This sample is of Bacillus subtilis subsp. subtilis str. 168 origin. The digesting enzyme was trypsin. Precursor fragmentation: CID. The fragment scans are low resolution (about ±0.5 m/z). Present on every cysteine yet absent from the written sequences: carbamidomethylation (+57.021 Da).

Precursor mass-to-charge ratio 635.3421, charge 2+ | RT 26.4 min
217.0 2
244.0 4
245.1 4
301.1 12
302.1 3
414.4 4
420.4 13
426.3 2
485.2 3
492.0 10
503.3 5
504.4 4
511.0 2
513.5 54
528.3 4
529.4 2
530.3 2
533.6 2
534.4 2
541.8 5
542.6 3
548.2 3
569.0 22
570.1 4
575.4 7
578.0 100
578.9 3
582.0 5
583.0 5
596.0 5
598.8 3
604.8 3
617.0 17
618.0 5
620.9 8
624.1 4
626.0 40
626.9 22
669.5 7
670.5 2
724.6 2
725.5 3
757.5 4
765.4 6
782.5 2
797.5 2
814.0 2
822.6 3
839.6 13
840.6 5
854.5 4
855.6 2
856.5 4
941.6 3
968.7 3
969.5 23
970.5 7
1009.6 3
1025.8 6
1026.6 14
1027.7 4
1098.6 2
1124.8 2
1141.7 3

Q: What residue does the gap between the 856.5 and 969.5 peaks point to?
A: That is a gap of 113.0, so it matches leucine or isoleucine (L/I) (residue mass 113.1).

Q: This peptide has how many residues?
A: 12 residues.

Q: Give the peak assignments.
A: y3 = 301.1 | y4 = 414.4 | y6 = 669.5 | y7 = 782.5 | y8 = 839.6 | y8++ = 420.4 | y9 = 968.7 | y10 = 1025.8 | y11++ = 578.0 | b2 = 245.1 | b7 = 757.5 | b8 = 856.5 | b9 = 969.5 | b10 = 1026.6 | y8-NH3 = 822.6 | y11-H2O++ = 569.0 | b10-NH3 = 1009.6 | a2 = 217.0 | a9 = 941.6 | y5 or y10++ = 513.5 | precursor-H2O++ = 626.0 | y6 isotope = 670.5 | y8 isotope = 840.6 | b9 isotope = 970.5 | b10 isotope = 1027.7

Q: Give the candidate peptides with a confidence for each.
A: DEGEGLRVIGPK
Probability: 99%
Runners-up: nothing close

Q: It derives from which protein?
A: UDP-N-acetylglucosamine 1-carboxyvinyltransferase 1 (murAA, P70965), residues 277 to 288.